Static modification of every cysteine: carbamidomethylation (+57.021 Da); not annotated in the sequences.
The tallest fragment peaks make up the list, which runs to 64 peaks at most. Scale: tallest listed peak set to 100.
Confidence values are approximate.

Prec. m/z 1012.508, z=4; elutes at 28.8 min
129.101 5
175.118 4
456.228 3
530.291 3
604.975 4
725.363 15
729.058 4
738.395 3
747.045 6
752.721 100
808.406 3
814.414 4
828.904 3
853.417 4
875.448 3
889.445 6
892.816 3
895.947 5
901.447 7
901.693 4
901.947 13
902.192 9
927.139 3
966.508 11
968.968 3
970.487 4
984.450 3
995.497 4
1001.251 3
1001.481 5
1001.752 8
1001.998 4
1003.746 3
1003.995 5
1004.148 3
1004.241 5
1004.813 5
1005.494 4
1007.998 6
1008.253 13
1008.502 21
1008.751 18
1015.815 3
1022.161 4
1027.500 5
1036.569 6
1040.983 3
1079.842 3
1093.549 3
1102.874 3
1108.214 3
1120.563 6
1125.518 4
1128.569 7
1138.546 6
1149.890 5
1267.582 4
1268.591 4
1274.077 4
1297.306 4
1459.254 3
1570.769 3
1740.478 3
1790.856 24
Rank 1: VKTDRPLPENPYHSRPRPDPSPEIEGDLQPATHGSR selected as M+1 (prob. 0.85)
Modifications: none; Molecular formula: C174H273N55O57; Bond coverage: 10 of 35; From protein: NADH dehydrogenase [ubiquinone] 1 alpha subcomplex subunit 8 (NDUFA8, P51970); Species: Homo sapiens
Ions assigned:
mz,ion
175.118,y1
456.228,y4
725.363,y7
752.721,b19+++
853.417,y8
889.445,b23+++
927.139,b24+++
966.508,y9
1004.148,y27+++
1007.998,p-NH3++++
1008.253,p-NH3++++ M+1
1008.502,p-NH3++++ M+2
1008.751,p-NH3++++ M+3
1027.500,b27+++
1036.569,b9
1128.569,b19++
1138.546,y11
1267.582,y12
1268.591,y12 M+1
1790.856,y17

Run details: Species: Homo sapiens. Sample conditions: clinical group: histologically normal; time: fetal; material: testis; extract: basic reversed-phase peptide fractionation; method: basic reversed-phase fractionation, LTQ Orbitrap Elite; fraction: 24. Cleaved with trypsin. Note that fragmentation was by HCD.